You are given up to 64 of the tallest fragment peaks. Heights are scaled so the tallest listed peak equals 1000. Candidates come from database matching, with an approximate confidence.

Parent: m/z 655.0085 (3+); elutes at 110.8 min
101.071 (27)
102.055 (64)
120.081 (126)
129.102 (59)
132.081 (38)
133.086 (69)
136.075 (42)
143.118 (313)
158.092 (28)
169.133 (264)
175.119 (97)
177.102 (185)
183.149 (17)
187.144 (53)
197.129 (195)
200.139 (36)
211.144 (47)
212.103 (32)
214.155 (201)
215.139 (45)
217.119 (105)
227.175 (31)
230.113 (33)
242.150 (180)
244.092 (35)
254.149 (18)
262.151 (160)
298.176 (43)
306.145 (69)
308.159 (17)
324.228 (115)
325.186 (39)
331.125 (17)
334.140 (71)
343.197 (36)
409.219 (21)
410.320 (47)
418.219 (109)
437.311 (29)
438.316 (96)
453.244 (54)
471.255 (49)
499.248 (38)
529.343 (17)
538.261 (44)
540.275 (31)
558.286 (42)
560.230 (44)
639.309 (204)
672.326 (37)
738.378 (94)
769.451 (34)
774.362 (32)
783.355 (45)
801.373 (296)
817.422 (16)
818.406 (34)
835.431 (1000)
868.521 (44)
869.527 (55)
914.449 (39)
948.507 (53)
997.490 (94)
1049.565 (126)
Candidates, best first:
- (cam)-LATQSNEITIPVTFESR | 70%
Assignments: 101.071 is immonium Q | 102.055 is immonium E | 120.081 is immonium F | 143.118 is a1+ | 158.092 is y1-NH3+ | 169.133 is int PV-CO | 175.119 is y1+ | 183.149 is int IP-CO | 187.144 is int IT-CO | 197.129 is int PV | 211.144 is int IP | 212.103 is int TQ-H2O | 214.155 is a2+ | 215.139 is int IT | 230.113 is int TQ | 242.150 is b2+ | 244.092 is int NE | 262.151 is y2+ | 298.176 is int PVT | 325.186 is b3-H2O+ | 331.125 is int SNE | 343.197 is b3+ | 418.219 is y7++ | 453.244 is b4-H2O+ | 471.255 is b4+ | 538.261 is y4+ | 540.275 is b5-H2O+ | 558.286 is b5+ | 639.309 is y5+ | 672.326 is b6+ | 738.378 is y6+ | 783.355 is b7-H2O+ | 801.373 is b7+ | 817.422 is y7-H2O+ | 818.406 is y7-NH3+ | 835.431 is y7+ | 914.449 is b8+ | 948.507 is y8+ | 997.490 is b9-H2O+ | 1049.565 is y9+

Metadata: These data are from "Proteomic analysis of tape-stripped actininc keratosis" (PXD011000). Source species: Homo sapiens. Experimental condition: material: skin stratum corneum (tape strip); clinical group: actinic keratosis lesion. The proteins underwent trypsin digestion. The instrument in this experiment was Q Exactive; ions were fragmented by HCD.